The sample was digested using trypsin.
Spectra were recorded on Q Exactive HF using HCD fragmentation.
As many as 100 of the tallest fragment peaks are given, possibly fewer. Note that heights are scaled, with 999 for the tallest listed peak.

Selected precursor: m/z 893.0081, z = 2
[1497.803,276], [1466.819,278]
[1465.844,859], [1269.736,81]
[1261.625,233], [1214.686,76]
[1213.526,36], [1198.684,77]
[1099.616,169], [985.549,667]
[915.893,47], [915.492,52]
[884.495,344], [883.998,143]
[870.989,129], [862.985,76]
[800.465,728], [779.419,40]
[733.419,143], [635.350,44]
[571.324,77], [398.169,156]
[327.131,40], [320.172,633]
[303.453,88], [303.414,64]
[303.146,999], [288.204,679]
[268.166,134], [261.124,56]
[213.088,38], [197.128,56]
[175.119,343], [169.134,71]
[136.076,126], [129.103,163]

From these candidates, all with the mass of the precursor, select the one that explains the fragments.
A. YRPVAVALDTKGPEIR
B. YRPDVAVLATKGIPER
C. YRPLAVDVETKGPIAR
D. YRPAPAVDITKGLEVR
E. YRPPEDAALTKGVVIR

A - YRPVAVALDTKGPEIR. Matches among the b and y ions: 13 for A, 8 for B, 4 for C, 5 for D and 6 for E.

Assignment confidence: 0.99
Marked peaks: 175.119 y1 | 288.204 y2 | 571.324 y5 | 800.465 y7 | 915.492 y8 | 1099.616 y10 | 1198.684 y11 | 1465.844 y14 | 733.419 y14++ | 320.172 b2 | 985.549 b9 | 1214.686 b11 | 1497.803 b14 | 303.146 b2-NH3 | 883.998 p-H2O++ | 884.495 p-NH3++ | 169.134 PV-CO internal | 197.128 PV internal | 268.166 PVA internal | 136.076 imm(Y)